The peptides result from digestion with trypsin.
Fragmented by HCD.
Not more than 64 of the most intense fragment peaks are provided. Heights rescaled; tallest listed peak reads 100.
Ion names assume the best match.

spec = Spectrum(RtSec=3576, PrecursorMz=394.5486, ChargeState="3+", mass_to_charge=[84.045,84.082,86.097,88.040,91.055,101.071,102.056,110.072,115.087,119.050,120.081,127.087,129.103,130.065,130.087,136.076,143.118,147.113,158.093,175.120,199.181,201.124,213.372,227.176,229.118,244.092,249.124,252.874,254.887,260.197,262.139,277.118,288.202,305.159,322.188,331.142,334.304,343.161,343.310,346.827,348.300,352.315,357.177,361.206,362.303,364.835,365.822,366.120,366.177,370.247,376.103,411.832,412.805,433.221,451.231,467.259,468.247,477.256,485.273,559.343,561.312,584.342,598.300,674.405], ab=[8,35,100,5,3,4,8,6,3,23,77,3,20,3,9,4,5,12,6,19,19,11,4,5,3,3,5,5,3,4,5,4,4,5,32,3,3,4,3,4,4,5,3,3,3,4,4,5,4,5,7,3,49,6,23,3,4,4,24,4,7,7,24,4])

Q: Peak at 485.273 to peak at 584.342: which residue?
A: The residue matching the gap of 99.069 is valine (V), residue mass 99.068.

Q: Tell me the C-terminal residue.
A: Arginine, written R.

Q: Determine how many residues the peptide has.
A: Length: 9 residues.

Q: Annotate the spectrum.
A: 175.120 (y1), 322.188 (y2), 451.231 (y3), 598.300 (y4), 370.247 (b3), 485.273 (b4), 584.342 (b5), 158.093 (y1-NH3), 305.159 (y2-NH3), 433.221 (y3-H2O), 467.259 (b4-H2O), 468.247 (b4-NH3), 244.092 (int. QD), 249.124 (int. FE-CO), 277.118 (int. FE), 343.161 (int. QDV), 357.177 (int. LQD), 84.045 (imm(E-H2O)), 84.082 (imm(K-NH3)), 86.097 (imm(L/I)), 88.040 (imm(D)), 101.071 (imm(Q)), 102.056 (imm(E)), 120.081 (imm(F))

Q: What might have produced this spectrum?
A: KLQDVFEFR (99%)

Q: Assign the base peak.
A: It is imm(L/I) at m/z 86.097: the immonium ion of leucine or isoleucine.

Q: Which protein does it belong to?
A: Bromodomain-containing protein 2 (BRD2, P25440), residues 441 to 449.

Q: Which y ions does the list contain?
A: y1, y2, y3 and y4.